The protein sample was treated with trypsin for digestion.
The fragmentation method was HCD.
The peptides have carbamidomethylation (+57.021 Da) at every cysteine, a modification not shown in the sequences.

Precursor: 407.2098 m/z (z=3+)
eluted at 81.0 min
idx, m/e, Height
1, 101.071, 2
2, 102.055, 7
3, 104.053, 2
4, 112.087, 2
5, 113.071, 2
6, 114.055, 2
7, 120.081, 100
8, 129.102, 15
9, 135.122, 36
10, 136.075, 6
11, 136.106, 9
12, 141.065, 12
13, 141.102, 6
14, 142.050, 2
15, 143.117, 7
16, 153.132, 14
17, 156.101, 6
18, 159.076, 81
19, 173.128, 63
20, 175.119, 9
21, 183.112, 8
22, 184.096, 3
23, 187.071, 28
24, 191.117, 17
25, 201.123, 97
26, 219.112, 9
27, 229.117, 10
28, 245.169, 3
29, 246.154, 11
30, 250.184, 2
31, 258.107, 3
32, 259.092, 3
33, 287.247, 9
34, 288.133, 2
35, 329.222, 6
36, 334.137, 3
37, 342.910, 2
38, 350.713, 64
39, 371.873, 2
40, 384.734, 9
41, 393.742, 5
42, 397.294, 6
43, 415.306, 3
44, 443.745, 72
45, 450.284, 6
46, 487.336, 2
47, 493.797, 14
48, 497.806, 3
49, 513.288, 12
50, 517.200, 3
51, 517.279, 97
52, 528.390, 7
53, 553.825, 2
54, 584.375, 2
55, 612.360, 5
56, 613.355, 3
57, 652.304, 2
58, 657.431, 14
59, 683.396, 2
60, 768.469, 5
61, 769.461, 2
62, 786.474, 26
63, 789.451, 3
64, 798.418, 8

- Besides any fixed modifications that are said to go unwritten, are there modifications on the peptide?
  No, none to report.

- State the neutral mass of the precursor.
  The m/z less the proton mass (1.00728), all multiplied by 3, is 1218.608 Da.

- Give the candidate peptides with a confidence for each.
    DAFADAVQRAR (prob. 99%)

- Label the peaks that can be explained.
  175.119	y1 +R
246.154	y2 +A
350.713	y6²⁺
443.745	y8²⁺ +AD
517.279	y9²⁺ +F
187.071	b2 +DA
334.137	b3 +F
513.288	y4-NH3
612.360	y5-NH3
683.396	y6-NH3
798.418	y7-NH3
159.076	a2
191.117	internal-AF-CO
219.112	internal-AF
258.107	internal-ADA
101.071	Imm-Q
112.087	Imm-R-NH3
120.081	Imm-F

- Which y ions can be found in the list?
  y1, y2, y6, y8 and y9.